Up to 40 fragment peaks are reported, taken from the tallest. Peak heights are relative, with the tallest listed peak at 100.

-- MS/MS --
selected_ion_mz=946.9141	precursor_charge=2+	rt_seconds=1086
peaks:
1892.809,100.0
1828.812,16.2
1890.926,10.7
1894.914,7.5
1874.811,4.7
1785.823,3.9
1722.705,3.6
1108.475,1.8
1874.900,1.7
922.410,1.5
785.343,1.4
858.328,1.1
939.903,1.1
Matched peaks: b7 = 785.343 | y6 = 858.328 | b8 = 922.410 | y8 = 1108.475 | y13 = 1722.705 | precursor = 1892.809
Peptide: AVNQENEHLM(+15.99)EDYER
P(correct): 0.90
Formula: C77H117N23O31S | Bond coverage: 4 of 14 | Taxon: Mus musculus | Measured neutral mass: 1891.814 Da | Order not fixed by the main ion series: A1-V2, N3-E7, M10-R15

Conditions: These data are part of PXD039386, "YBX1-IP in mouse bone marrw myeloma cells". The sample under study is from Mus musculus. Experimental condition: material: bone marrow myeloma cells; treatment: immunoprecipitation with anti-YBX1 antibody; extract: YBX1 immunoprecipitate, in-gel trypsin digest. Enzyme: trypsin. Instrument: Q Exactive HF; fragmentation: CID.